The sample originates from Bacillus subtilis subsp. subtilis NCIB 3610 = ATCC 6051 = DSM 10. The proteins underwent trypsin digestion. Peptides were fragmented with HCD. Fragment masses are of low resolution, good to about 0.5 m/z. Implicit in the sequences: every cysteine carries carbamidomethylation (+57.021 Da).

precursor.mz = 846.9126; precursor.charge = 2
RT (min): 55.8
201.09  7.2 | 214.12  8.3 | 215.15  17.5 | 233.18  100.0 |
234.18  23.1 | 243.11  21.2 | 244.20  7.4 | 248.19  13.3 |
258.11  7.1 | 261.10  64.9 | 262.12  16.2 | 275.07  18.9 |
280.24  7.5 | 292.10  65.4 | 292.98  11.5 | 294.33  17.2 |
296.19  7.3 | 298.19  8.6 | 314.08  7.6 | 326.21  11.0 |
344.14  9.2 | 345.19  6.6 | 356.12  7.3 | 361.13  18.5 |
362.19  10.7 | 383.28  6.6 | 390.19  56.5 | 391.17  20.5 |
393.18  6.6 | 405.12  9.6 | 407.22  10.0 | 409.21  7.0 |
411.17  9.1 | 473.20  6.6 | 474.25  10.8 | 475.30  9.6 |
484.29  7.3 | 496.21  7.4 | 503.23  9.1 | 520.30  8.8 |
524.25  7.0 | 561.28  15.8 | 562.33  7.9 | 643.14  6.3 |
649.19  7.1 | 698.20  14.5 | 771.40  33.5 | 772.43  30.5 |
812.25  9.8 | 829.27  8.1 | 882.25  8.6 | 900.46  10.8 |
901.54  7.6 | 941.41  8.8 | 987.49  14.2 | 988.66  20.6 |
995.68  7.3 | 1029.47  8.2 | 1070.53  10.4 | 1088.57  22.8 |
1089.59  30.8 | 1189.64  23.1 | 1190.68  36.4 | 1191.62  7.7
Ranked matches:
  YQLSMEEYELLFK	0.99
Chemical formula: C79H117N15O24S
Precursor mass error: -0.6 ppm
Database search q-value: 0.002
Protein match: Polyketide biosynthesis 3-hydroxy-3-methylglutaryl-ACP synthase PksG (pksG, P40830)
Protein positions: 360-372
Species: Bacillus subtilis
Precursor neutral mass: 1691.811 Da
Matched peaks:
292.10,b2
390.19,y3-NH3
391.17,y3-NH3 isotope
275.07,b2-NH3
294.33,y2
474.25,b4-H2O
1070.53,y8
407.22,y3
812.25,y6
405.12,b3
503.23,y4-NH3
941.41,y7
520.30,y4
649.19,y5